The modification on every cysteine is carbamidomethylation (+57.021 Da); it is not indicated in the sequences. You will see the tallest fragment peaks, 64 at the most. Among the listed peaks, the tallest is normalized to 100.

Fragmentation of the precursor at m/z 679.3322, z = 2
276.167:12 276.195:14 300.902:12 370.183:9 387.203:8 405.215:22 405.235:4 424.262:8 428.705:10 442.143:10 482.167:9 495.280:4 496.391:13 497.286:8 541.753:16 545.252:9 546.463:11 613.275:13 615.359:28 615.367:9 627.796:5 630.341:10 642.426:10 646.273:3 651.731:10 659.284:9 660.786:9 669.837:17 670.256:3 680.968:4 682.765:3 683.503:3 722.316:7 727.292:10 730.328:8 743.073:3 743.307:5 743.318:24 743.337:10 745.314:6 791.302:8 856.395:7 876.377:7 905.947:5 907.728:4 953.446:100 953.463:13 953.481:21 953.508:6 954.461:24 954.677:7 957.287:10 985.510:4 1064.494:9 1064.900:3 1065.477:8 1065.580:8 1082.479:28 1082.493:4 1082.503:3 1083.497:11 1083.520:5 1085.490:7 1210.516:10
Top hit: FKEPLPEY[+79.9663]VR - 0.90
Chemical formula: C61H93N14O19P
Mass error: +1.4 ppm
Protein: RNA-binding protein NOB1 (NOB1, Q9ULX3)
Protein positions: 55-64
Precursor neutral mass: 1356.650 Da
Stretches of unproven order: F1-K2, P6-R10
Annotated peaks:
ion	m/z
b2	276.17
b3-H2O	387.20
b3	405.22
y6^2	428.71
y8^2	541.75
b5	615.36
precursor-H3PO4^2	630.34
y5	743.32
y6	856.40
y7	953.45
y8-H2O	1064.49
y8-NH3	1065.48
y8	1082.49

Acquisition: Sample origin: Homo sapiens. Sample conditions: strain: HEK293T; material: cell lysate; extract: TiO2 phosphopeptide enrichment. The proteins had been digested by trypsin.